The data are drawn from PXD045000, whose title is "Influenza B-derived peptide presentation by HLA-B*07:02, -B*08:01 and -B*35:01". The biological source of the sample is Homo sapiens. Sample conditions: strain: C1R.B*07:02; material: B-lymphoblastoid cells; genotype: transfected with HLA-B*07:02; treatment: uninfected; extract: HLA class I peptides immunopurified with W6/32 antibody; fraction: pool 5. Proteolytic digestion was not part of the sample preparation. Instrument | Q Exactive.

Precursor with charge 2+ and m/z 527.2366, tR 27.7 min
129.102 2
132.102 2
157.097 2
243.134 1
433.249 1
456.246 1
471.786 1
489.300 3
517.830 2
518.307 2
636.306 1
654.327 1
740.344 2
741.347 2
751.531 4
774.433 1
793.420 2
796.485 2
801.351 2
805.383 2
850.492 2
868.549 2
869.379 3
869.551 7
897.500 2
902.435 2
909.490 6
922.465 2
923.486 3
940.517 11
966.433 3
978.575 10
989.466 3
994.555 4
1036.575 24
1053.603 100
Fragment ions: [(740.344, "y6"), (869.379, "y7 +E"), (966.433, "y8 +P"), (741.347, "b7"), (805.383, "y7-CH4SO"), (902.435, "y8-CH4SO"), (157.097, "a2")]
Peptide call: SPEAREAM(ox)F
Confidence: very likely
Modifications: oxidation on M8 | Theoretical neutral mass: 1052.4597 Da | Precursor error: -1.0 ppm | Bond coverage: 4 of 8 | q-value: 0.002 | Protein: RNA-binding protein 42 (RBM42, Q9BTD8) | Taxon: Homo sapiens | Neutral mass: 1052.459 Da | Residues whose order the peaks leave open: A4-A7, M8-F9